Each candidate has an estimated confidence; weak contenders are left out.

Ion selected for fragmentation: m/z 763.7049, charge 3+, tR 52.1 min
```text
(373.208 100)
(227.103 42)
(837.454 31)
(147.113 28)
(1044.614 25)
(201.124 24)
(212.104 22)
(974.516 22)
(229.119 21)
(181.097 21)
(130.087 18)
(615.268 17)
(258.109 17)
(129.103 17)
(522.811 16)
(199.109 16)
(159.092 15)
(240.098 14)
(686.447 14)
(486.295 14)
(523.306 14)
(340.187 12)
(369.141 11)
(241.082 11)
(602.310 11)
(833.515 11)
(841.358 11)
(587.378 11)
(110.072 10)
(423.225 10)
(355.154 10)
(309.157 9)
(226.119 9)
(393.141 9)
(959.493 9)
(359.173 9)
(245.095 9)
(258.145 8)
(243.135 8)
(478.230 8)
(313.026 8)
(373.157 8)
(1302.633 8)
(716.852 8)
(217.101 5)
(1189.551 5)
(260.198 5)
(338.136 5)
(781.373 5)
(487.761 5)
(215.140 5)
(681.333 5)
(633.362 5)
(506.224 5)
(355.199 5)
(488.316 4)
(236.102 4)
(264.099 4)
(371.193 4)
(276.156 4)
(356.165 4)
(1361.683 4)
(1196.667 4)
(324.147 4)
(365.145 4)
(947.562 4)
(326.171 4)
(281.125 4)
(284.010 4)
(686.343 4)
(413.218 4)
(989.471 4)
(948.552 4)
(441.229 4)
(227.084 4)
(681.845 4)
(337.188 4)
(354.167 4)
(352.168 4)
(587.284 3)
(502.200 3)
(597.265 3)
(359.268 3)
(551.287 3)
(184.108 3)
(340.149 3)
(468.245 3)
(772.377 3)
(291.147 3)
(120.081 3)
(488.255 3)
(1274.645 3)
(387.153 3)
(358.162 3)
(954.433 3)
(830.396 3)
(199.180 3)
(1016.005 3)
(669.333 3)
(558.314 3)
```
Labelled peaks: 147.113 (y1 +K), 276.156 (y2 +E), 373.208 (y3 +P), 486.295 (y4 +L), 633.362 (y5 +F), 837.454 (y7 +GF), 974.516 (y8 +H), 487.761 (y8^2+), 1274.645 (y10 +NW), 1361.683 (y11 +S), 681.333 (y11^2+), 716.852 (y12^2+ +A), 781.373 (y13^2+ +E), 245.095 (b2 +M[Oxidation]P), 373.157 (b3 +Q), 502.200 (b4 +E), 129.103 (y1-H2O), 130.087 (y1-NH3), 258.145 (y2-H2O), 355.199 (y3-H2O), 772.377 (y13-H2O^2+), 181.097 (b2-CH4SO), 227.084 (b2-H2O), 309.157 (b3-CH4SO), 551.287 (b5-CH4SO), 597.265 (b5-H2O), 217.101 (a2), 340.187 (internal LPE), 352.168 (internal GFF), 371.193 (internal QEL), 468.245 (internal PQEL), 110.072 (Imm-H), 120.081 (Imm-F), 159.092 (Imm-W)
ID: M[Oxidation]PQELIEASNWHGFFLPEK
How sure: 99%
Modified residues: oxidation on M1 | Molecular formula: C106H153N25O30S | Monoisotopic mass: 2288.0936 Da | Mass error: -0.3 ppm | Bonds covered: 14 of 18 | Protein: Elongator complex protein 4 (ELP4, Q96EB1) | Precursor neutral mass: 2288.093 Da | Order not shown by the fragments: M1-P2, N10-W11, G13-F14

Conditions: The origin of the sample is Homo sapiens. Digestion protease: trypsin. These are HCD spectra.